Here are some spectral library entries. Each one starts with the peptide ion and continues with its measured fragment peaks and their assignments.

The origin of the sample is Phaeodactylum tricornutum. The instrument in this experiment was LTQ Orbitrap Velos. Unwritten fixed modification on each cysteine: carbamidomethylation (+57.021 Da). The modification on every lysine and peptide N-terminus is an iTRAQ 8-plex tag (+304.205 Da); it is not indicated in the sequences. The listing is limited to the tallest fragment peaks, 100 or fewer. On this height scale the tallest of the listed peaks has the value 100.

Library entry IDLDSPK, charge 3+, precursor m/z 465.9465
    (100.924, 3)
    (105.115, 3)
    (110.071, 3)
    (141.100, 4)
    (143.100, 6)
    (143.108, 5)
    (145.106, 8)
    (147.108, 7)
    (148.064, 3)
    (149.116, 3)
    (153.107, 8)
    (154.814, 3)
    (157.097, 7)
    (158.401, 3)
    (161.103, 3)
    (161.107, 3)
    (164.604, 3)
    (167.082, 4)
    (168.255, 3)
    (183.229, 3)
    (199.027, 3)
    (199.945, 2)
    (201.123, 19) = int DL-CO
    (201.183, 15)
    (201.784, 3)
    (203.070, 4)
    (203.183, 4)
    (205.191, 5)
    (206.825, 3)
    (215.117, 3)
    (219.194, 15)
    (221.193, 7)
    (229.117, 20) = int DL
    (274.187, 5)
    (274.687, 91) = y2++
    (305.209, 21) = intact tag
    (309.193, 4)
    (318.203, 5) = y3++
    (366.712, 4) = y4-H2O++
    (390.298, 6) = a1+
    (407.306, 3)
    (418.293, 33) = b1+
    (450.310, 4)
    (451.313, 66) = y1+
    (533.319, 100) = b2+
    (548.366, 57) = y2+
    (549.382, 4)
    (574.975, 3)
    (618.402, 3) = a3+
    (635.400, 5) = y3+
    (646.404, 16) = b3+
    (661.301, 3)
    (669.604, 3)
    (750.437, 4)
    (761.430, 39) = b4+
    (830.457, 4) = b5-H2O+
    (848.460, 7) = b5+
    (997.789, 3)
Confidence: 99%

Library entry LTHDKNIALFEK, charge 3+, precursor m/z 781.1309
    (110.071, 3) = imm(H)
    (139.087, 4)
    (141.093, 14)
    (141.102, 5)
    (143.109, 8)
    (145.101, 11)
    (145.109, 10)
    (147.110, 12)
    (149.116, 5)
    (157.097, 4)
    (159.104, 7)
    (161.111, 7)
    (163.111, 4)
    (201.183, 42)
    (203.184, 31)
    (205.190, 11)
    (219.194, 47)
    (221.194, 32)
    (223.201, 11)
    (305.204, 6)
    (305.215, 7) = intact tag
    (390.302, 3) = a1+
    (409.945, 3)
    (418.293, 24) = b1+
    (451.315, 22) = y1+
    (475.318, 3)
    (507.226, 3)
    (519.340, 11) = b2+
    (549.294, 3)
    (550.293, 5)
    (580.357, 15) = y2+
    (602.367, 6) = b5++
    (604.829, 3)
    (642.357, 5)
    (656.403, 6) = b3+
    (659.387, 32) = b6++
    (660.377, 3)
    (701.932, 13)
    (708.407, 5)
    (708.751, 3)
    (715.430, 4)
    (715.929, 30) = b7++
    (727.426, 29) = y3+
    (728.109, 3)
    (737.947, 4)
    (747.365, 6)
    (750.955, 4)
    (751.448, 41) = b8++
    (760.935, 3)
    (766.783, 4)
    (767.401, 3)
    (771.428, 23) = b4+
    (775.134, 12) = precursor-H2O+++
    (775.464, 18) = precursor-NH3+++
    (785.988, 21) = y8++
    (793.991, 4)
    (807.991, 27) = b9++
    (840.512, 20) = y4+
    (843.505, 9) = y9++
    (881.441, 3)
    (881.524, 6) = b10++
    (909.000, 4)
    (910.502, 3)
    (911.547, 26) = y5+
    (912.028, 11) = y10++
    (914.434, 3)
    (946.046, 14) = b11++
    (954.563, 5)
    (955.056, 7)
    (962.558, 22) = y11++
    (987.901, 3)
    (1001.579, 4)
    (1010.095, 6)
    (1010.589, 9)
    (1018.601, 7)
    (1019.098, 100)
    (1024.630, 6) = y6+
    (1039.089, 3)
    (1053.103, 5)
    (1060.105, 6)
    (1061.101, 18)
    (1062.108, 28)
    (1088.135, 4)
    (1089.137, 9)
    (1090.143, 15)
    (1097.137, 4)
    (1098.144, 14)
    (1138.677, 7) = y7+
    (1198.668, 3)
    (1267.795, 3)
    (1310.753, 3)
    (1352.790, 3)
    (1603.177, 3)
    (1614.975, 3) = b9+
    (1619.890, 4)
    (1671.364, 3)
    (1732.992, 7)
    (1733.970, 3)
    (1817.689, 5)
    (1860.012, 4)
Confidence: 99%

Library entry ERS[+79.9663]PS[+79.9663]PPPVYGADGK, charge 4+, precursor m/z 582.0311
    (104.372, 3)
    (110.820, 2)
    (126.481, 2)
    (129.065, 3)
    (132.425, 2)
    (136.075, 35) = imm(Y)
    (139.576, 2)
    (142.717, 2)
    (145.070, 3)
    (145.107, 3)
    (159.103, 4)
    (161.110, 3)
    (163.097, 3)
    (175.118, 7)
    (201.184, 5)
    (203.183, 4)
    (207.896, 2)
    (213.096, 2)
    (219.194, 6)
    (219.868, 3)
    (221.092, 5)
    (244.088, 2) = int GAD
    (246.156, 5) = y2-NH3++
    (265.066, 2)
    (278.151, 3)
    (281.121, 3)
    (305.209, 5) = intact tag
    (309.117, 17)
    (311.361, 2)
    (312.186, 5) = y3++
    (338.183, 6)
    (343.208, 36)
    (368.153, 7)
    (378.139, 25)
    (391.232, 7) = int PPPV
    (392.596, 3)
    (396.150, 10)
    (414.258, 5)
    (419.250, 4)
    (451.315, 15) = y1+
    (457.757, 3) = y6++
    (461.757, 3)
    (461.875, 3)
    (462.213, 12) = b5-H3PO4++
    (466.132, 5)
    (468.739, 2)
    (476.116, 36)
    (481.252, 3)
    (491.224, 4)
    (494.128, 12)
    (508.335, 26) = y2+
    (509.347, 3) = y2+ isotope
    (510.739, 17) = b6-H3PO4++
    (532.826, 2)
    (533.297, 7)
    (535.937, 4)
    (542.963, 3)
    (543.269, 2)
    (543.932, 4)
    (544.274, 7)
    (548.642, 3)
    (548.938, 11)
    (549.000, 5)
    (549.942, 33)
    (555.286, 100)
    (559.269, 7) = b7-H3PO4++
    (560.225, 2)
    (561.202, 3)
    (575.319, 3)
    (576.596, 5)
    (589.196, 3)
    (594.331, 3)
    (601.471, 3)
    (605.353, 5) = y3-H2O+
    (608.261, 6) = b7++
    (611.317, 3) = int PPPVYG
    (623.360, 18) = y3+
    (643.335, 9)
    (657.323, 13) = b9-H3PO4++
    (668.371, 12)
    (691.812, 3)
    (692.317, 12)
    (704.803, 6)
    (706.315, 40) = b9++
    (744.386, 3)
    (751.427, 8) = y5+
    (767.361, 7) = b11-H3PO4++
    (773.847, 3)
    (776.256, 2)
    (787.842, 7) = b10++
    (805.435, 11)
    (816.355, 10) = b11++
    (816.845, 4) = b11++ isotope
    (825.445, 3)
    (854.425, 7) = b4+
    (914.488, 4) = y6+
    (923.421, 16) = b5-H3PO4+
    (1213.892, 3)
    (1351.758, 2)
    (1801.677, 4)
Confidence: 99%

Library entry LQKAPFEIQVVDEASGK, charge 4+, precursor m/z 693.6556
    (101.071, 5) = imm(Q)
    (102.055, 5) = imm(E)
    (136.075, 3)
    (141.094, 4)
    (143.100, 3)
    (143.109, 3)
    (145.101, 3)
    (145.109, 3)
    (171.149, 3) = int VV-CO
    (187.108, 2) = int VD-CO
    (199.143, 2) = int VV
    (200.140, 3) = int QV-CO
    (201.183, 10)
    (203.184, 3)
    (205.191, 2)
    (215.103, 5) = int VD
    (217.082, 5) = int DE-CO
    (217.134, 2) = int PF-CO
    (219.194, 16)
    (221.194, 8)
    (223.201, 4)
    (228.136, 3) = int QV
    (242.150, 5) = int IQ
    (245.077, 15) = int DE
    (245.128, 3) = int PF
    (273.617, 3)
    (298.186, 3) = y3++
    (305.205, 3)
    (305.215, 4) = intact tag
    (314.171, 4) = int VVD
    (316.114, 5) = int DEA
    (341.221, 2) = int IQV
    (344.146, 5) = int VDE
    (350.567, 3)
    (374.172, 18) = int PFE
    (382.919, 2)
    (418.295, 8) = b1+
    (442.232, 3) = int QVVD
    (451.314, 18) = y1+
    (474.954, 8)
    (487.254, 3) = int PFEI
    (489.828, 17) = b3++
    (507.332, 2)
    (508.337, 39) = y2+
    (511.351, 5)
    (512.650, 5)
    (524.846, 11)
    (525.348, 75) = b4++
    (546.350, 3) = b2+
    (555.331, 3)
    (573.869, 3) = b5++
    (577.354, 3) = y3-H2O+
    (578.349, 3) = y3-NH3+
    (578.848, 3)
    (588.361, 6)
    (594.364, 2)
    (595.369, 60) = y3+
    (598.354, 2)
    (615.314, 6) = int PFEIQ
    (633.414, 3)
    (633.907, 2)
    (646.911, 3)
    (647.407, 12) = b6++
    (648.396, 4) = y4-H2O+
    (666.407, 21) = y4+
    (674.075, 3)
    (711.430, 9)
    (711.930, 91) = b7++
    (714.386, 3) = int PFEIQV
    (714.751, 2)
    (726.924, 2)
    (754.473, 7)
    (767.970, 4)
    (768.471, 50) = b8++
    (776.987, 7)
    (777.435, 4) = y5-H2O+
    (795.448, 11) = y5+
    (818.003, 2)
    (818.504, 11)
    (832.000, 12)
    (832.501, 100) = b9++
    (849.527, 3)
    (868.040, 7)
    (874.534, 3)
    (881.535, 4)
    (882.035, 37) = b10++
    (892.462, 6) = y6-H2O+
    (904.393, 2)
    (910.477, 30) = y6+
    (931.568, 8) = b11++
    (989.082, 13) = b12++
    (991.529, 4) = y7-H2O+
    (1009.545, 10) = y7+
    (1049.689, 6) = b4+
    (1053.599, 5) = b13++
    (1108.608, 2) = y8+
    (1118.650, 4)
    (1359.797, 4)
    (1817.629, 4)
    (1859.940, 3)
Confidence: 99%

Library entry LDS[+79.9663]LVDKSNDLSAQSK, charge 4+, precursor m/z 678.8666
    (101.071, 8) = imm(Q)
    (102.054, 10)
    (131.082, 12) = int SA-CO
    (141.102, 12)
    (145.100, 13)
    (145.110, 11)
    (147.111, 13)
    (149.116, 13)
    (159.076, 12) = int SA
    (182.131, 7)
    (183.076, 8)
    (200.103, 10) = int AQ
    (201.122, 8) = int LS
    (201.183, 53)
    (203.184, 20)
    (219.194, 68)
    (221.193, 26)
    (223.201, 9)
    (269.675, 9) = y2++
    (273.617, 10)
    (305.205, 14)
    (305.215, 16) = intact tag
    (317.109, 8) = int SND
    (324.702, 28) = y3-H2O++
    (344.220, 14)
    (346.181, 7)
    (357.351, 7)
    (358.217, 22)
    (368.582, 8)
    (388.281, 8)
    (404.276, 13)
    (407.748, 7)
    (418.297, 22) = b1+
    (442.742, 8)
    (451.316, 61) = y1+
    (517.360, 11)
    (525.974, 8)
    (533.319, 9) = b2+
    (534.956, 9)
    (538.348, 100) = y2+
    (559.976, 11)
    (562.349, 12)
    (598.347, 7)
    (602.341, 15) = b3-H3PO4+
    (628.249, 7)
    (628.907, 29)
    (631.372, 11)
    (635.018, 7)
    (645.684, 11)
    (648.402, 10) = y3-H2O+
    (649.380, 44) = y3-NH3+
    (662.161, 11)
    (666.406, 41) = y3+
    (681.413, 28) = b7-H3PO4++
    (688.365, 18)
    (699.640, 12)
    (715.429, 56) = b4-H3PO4+
    (730.404, 20) = b7++
    (731.643, 11)
    (731.899, 11)
    (737.444, 20) = y4+
    (737.918, 24)
    (749.150, 13)
    (749.406, 16) = int DKSN
    (763.043, 8)
    (781.959, 9) = b9-H3PO4++
    (782.447, 10)
    (783.968, 8)
    (806.435, 9)
    (807.445, 10) = y5-NH3+
    (814.497, 19) = b5-H3PO4+
    (816.459, 13)
    (820.958, 7)
    (824.478, 32) = y5+
    (830.940, 10) = b9++
    (838.984, 10)
    (839.467, 54) = b10-H3PO4++
    (864.435, 20)
    (880.474, 14)
    (888.454, 73) = b10++
    (896.012, 25) = b11-H3PO4++
    (912.474, 12) = b5+
    (929.528, 21) = b6-H3PO4+
    (930.518, 24) = b6-H3PO4+ isotope
    (939.533, 10)
    (944.990, 11) = b11++
    (966.030, 8)
    (979.504, 43) = b12-H2O++
    (1027.497, 9) = b6+
    (1037.478, 7)
    (1089.491, 9)
    (1350.697, 7)
    (1502.084, 8)
    (1549.706, 9)
    (1558.536, 7)
    (1712.256, 7)
    (1822.148, 8)
    (1859.912, 12)
    (1957.656, 9)
    (1962.146, 21)
Confidence: 99%

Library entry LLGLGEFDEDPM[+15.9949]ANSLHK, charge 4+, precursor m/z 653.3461
    (102.055, 10) = imm(E)
    (110.071, 4) = imm(H)
    (136.076, 3)
    (141.094, 4)
    (143.100, 4)
    (143.118, 5) = int LG-CO
    (145.100, 4)
    (145.109, 5)
    (159.077, 4) = int GE-CO
    (161.111, 4)
    (170.045, 5)
    (171.113, 5) = int LG
    (181.097, 4)
    (187.071, 17) = int GE
    (190.051, 20)
    (201.183, 12)
    (203.184, 4)
    (205.191, 5)
    (217.082, 4) = int DE-CO
    (219.194, 14)
    (221.195, 6)
    (235.107, 5) = int FD-CO
    (245.077, 9) = int DE
    (245.095, 8) = int PM[+15.9949]
    (249.123, 3)
    (263.102, 10) = int FD
    (294.690, 5) = y2++
    (294.704, 4)
    (300.155, 3) = int LGE
    (305.206, 4)
    (305.215, 6) = intact tag
    (316.131, 3) = int PM[+15.9949]A
    (360.103, 5) = int DED
    (374.135, 4) = int EFD-H2O
    (379.755, 4)
    (385.224, 3)
    (390.300, 4) = a1+
    (392.143, 3) = int EFD
    (406.557, 13) = y8+++
    (417.293, 3)
    (418.293, 35) = b1+
    (430.175, 3) = int PM[+15.9949]AN
    (449.165, 3) = int GEFD
    (451.316, 31) = y1+
    (460.571, 3)
    (487.288, 10) = y6++
    (503.386, 3) = a2+
    (507.172, 6) = int FDED
    (528.808, 5) = y7-CH4SO++
    (531.377, 40) = b2+
    (560.806, 6) = y7++
    (564.397, 3)
    (568.327, 5)
    (577.333, 43) = y8-CH4SO++
    (587.398, 5)
    (588.364, 20)
    (588.403, 64) = b3+
    (600.325, 7) = y8-H2O++
    (600.818, 4) = y8-NH3++
    (608.835, 5)
    (609.333, 100) = y8++
    (631.295, 3)
    (634.847, 4) = y9-CH4SO++
    (651.036, 3)
    (657.550, 3)
    (666.847, 16) = y9++
    (673.488, 11) = a4+
    (690.364, 4)
    (699.369, 4) = y10-CH4SO++
    (701.488, 26) = b4+
    (722.361, 5) = y10-H2O++
    (731.368, 12) = y10++
    (747.363, 6)
    (756.881, 12) = y11-CH4SO++
    (758.506, 30) = b5+
    (779.874, 5) = y11-H2O++
    (788.493, 10) = y4+
    (788.881, 17) = y11++
    (822.930, 3)
    (830.416, 9) = y12-CH4SO++
    (859.558, 4) = a6+
    (862.416, 11) = y12++
    (886.545, 4)
    (887.548, 53) = b6+
    (902.533, 10) = y5+
    (923.455, 4) = y14-CH4SO++
    (955.442, 4) = y14++
    (973.567, 10) = y6+
    (999.600, 3)
    (1034.623, 3) = b7+
    (1123.008, 3)
    (1149.645, 5) = b8+
    (1153.656, 4) = y8-CH4SO+
    (1217.646, 5) = y8+
    (1817.647, 7)
    (1860.010, 5)
    (1871.582, 3)
    (1956.895, 3)
    (1961.774, 8)
    (1962.478, 5)
Confidence: 98%